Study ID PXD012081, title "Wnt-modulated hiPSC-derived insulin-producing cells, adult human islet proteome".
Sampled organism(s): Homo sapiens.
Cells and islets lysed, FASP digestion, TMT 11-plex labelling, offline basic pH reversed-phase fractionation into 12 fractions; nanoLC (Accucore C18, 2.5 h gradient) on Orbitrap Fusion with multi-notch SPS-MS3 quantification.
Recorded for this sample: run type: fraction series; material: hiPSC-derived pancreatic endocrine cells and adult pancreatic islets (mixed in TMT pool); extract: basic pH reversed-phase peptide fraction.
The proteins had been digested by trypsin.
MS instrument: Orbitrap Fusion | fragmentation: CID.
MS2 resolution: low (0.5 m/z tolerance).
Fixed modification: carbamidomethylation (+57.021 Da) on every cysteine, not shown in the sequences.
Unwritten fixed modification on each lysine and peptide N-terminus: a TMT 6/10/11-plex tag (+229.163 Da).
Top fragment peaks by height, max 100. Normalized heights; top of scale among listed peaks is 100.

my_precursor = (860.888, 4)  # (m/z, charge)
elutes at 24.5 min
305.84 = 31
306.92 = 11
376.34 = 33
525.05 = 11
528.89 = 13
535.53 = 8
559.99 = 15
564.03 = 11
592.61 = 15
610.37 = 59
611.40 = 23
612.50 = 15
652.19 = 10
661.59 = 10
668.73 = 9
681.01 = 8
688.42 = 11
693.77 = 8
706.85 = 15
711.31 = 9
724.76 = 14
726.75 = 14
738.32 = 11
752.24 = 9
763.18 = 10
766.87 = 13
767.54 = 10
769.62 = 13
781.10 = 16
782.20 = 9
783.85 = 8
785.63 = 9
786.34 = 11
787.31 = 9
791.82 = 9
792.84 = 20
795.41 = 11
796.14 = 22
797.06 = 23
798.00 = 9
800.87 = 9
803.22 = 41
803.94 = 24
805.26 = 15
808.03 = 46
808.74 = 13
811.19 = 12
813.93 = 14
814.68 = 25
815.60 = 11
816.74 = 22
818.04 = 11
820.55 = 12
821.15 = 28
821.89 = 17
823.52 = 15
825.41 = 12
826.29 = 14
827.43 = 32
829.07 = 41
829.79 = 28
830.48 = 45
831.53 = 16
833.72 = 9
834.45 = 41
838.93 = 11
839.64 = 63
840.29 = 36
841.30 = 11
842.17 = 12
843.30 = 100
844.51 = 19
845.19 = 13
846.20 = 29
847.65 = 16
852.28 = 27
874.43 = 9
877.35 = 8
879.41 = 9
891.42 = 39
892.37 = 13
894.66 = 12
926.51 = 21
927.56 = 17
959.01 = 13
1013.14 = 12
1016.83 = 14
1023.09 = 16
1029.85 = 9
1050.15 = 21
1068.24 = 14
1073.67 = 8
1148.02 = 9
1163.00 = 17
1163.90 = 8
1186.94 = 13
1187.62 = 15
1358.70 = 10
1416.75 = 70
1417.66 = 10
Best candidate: TDNAGDQ[Deamidated]HGGGGGGGGGAGAAGGGGGGENYDDPHK
Confidence: tentative
Next best: TDN[Deamidated]AGDQHGGGGGGGGGAGAAGGGGGGENYDDPHK, doubtful; TDNAGDQHGGGGGGGGGAGAAGGGGGGENYDDPHK at M+1, doubtful
Peak annotations for the leading candidate: 305.84 [y3++], 376.34 [y1+], 610.37 [y3+], 611.40 [y3+ M+1], 688.42 [b5+], 791.82 [b17++], 803.22 [b6+], 827.43 [b18++], 830.48 [y15++], 840.29 [y5+], 841.30 [y5+ M+1], 891.42 [b20++], 894.66 [y17++], 1358.70 [b31++]